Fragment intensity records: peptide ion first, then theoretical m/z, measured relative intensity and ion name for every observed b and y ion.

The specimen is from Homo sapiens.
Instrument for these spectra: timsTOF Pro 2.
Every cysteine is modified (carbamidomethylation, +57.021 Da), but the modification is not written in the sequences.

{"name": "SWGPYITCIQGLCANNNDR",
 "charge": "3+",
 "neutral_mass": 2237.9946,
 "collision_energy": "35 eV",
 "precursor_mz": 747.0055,
 "mz_array": [1033.4480, 432.1749, 703.3118, 704.3402, 632.2747, 517.2276, 591.2562, 428.1928, 488.7169, 717.8143, 863.3425, 1263.5826, 518.2318, 404.1888, 954.9382, 1078.5027, 805.3879, 965.4186, 1376.6667, 1206.5612, 1274.5906, 1161.5066, 274.1186, 768.3381, 976.4265],
 "intensity_array": [999, 912, 760, 729, 679, 639, 627, 552, 549, 500, 475, 419, 410, 388, 385, 348, 316, 313, 310, 273, 270, 242, 236, 233, 230],
 "ann": ["y9", "y7++", "y6", "b6", "y5", "y9++", "b5", "b4", "y8++", "y12++", "y7", "b11", "y4", "y3", "y16++", "b9", "b7", "b8", "b12", "b10", "y11", "y10", "b2", "y13++", "y8"]}

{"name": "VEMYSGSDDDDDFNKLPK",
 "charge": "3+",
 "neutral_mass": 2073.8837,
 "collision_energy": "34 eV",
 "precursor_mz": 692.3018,
 "mz_array": [858.3734, 988.4149, 976.5098, 861.4828, 916.3700, 704.8150, 923.8936, 661.2990, 244.1656, 599.3875, 733.3257, 1206.5637, 360.1588, 485.3446, 610.2542, 746.4559, 229.1183, 523.2221, 776.8417],
 "intensity_array": [999, 847, 769, 662, 658, 567, 563, 559, 535, 444, 436, 436, 432, 403, 386, 370, 354, 280, 41],
 "ann": ["y15++", "y17++", "y8", "y7", "b16++", "y12++", "y16++", "y11++", "y2", "y5", "y13++", "y10", "b3", "y4", "b5", "y6", "b2", "b4", "y14++"]}

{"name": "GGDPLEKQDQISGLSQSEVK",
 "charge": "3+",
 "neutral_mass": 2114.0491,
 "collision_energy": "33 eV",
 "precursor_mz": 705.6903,
 "mz_array": [677.3464, 934.4840, 847.4520, 424.2296, 467.7456, 462.2558, 246.1812, 591.2935, 790.4305, 1068.4956, 534.7515, 827.4076, 663.3203, 719.8622, 894.9705, 1047.5681, 230.0771, 940.4371, 773.9072, 470.7222, 935.4449, 1175.6266, 590.3144, 697.3515, 870.9236, 634.8095, 825.4101, 569.2566, 645.8304, 327.1299, 763.3783, 838.4285, 1290.6536, 1181.5797, 1325.6332, 440.2140, 943.4969],
 "intensity_array": [999, 789, 609, 451, 447, 425, 403, 390, 388, 366, 359, 346, 322, 278, 278, 276, 267, 263, 254, 241, 241, 237, 225, 221, 210, 206, 204, 200, 195, 193, 190, 177, 153, 145, 144, 127, 18],
 "ann": ["y6", "y9", "y8", "y8++", "y9++", "y4", "y2", "b11++", "y7", "b10", "b10++", "b16++", "b13++", "b14++", "y16++", "y10", "b3", "b9", "y14++", "b9++", "b18++", "y11", "y5", "b7", "b17++", "b12++", "b8", "b6", "y12++", "b4", "b15++", "y15++", "y12", "b11", "b13", "b5", "y17++"]}

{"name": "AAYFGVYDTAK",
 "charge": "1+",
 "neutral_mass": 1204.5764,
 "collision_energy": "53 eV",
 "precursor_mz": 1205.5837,
 "mz_array": [434.2245, 510.2347, 597.2878, 988.4411, 1063.5095, 887.3934],
 "intensity_array": [999, 628, 537, 414, 360, 70],
 "ann": ["y4", "b5", "y5", "b9", "y9", "b8"]}

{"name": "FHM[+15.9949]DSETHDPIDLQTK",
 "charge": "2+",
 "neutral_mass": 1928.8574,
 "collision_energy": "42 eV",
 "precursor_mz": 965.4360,
 "mz_array": [489.3031, 285.1346, 763.2715, 604.3301, 634.2290, 432.1700, 547.1970, 814.4669, 1167.6005, 1001.3782, 1116.4052, 929.4938],
 "intensity_array": [999, 948, 796, 789, 738, 706, 687, 675, 656, 643, 598, 592],
 "ann": ["y4", "b2", "b6", "y5", "b5", "b3", "b4", "y7", "y10", "b8", "b9", "y8"]}

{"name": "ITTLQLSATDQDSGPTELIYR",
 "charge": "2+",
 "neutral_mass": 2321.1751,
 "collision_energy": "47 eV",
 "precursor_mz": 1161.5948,
 "mz_array": [564.3504, 757.4454, 929.5302, 948.5149, 557.3293],
 "intensity_array": [999, 646, 548, 530, 268],
 "ann": ["y4", "b7", "b9", "y8", "b5"]}

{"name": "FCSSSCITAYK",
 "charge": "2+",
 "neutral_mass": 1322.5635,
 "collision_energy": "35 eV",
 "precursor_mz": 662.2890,
 "mz_array": [1016.4717, 381.2133, 310.1761, 482.2609, 308.1064, 395.1384, 929.4397, 842.4077, 755.3756, 595.3450, 943.3648, 842.3171],
 "intensity_array": [999, 791, 628, 628, 570, 491, 486, 469, 402, 331, 225, 102],
 "ann": ["y9", "y3", "y2", "y4", "b2", "b3", "y8", "y7", "y6", "y5", "b8", "b7"]}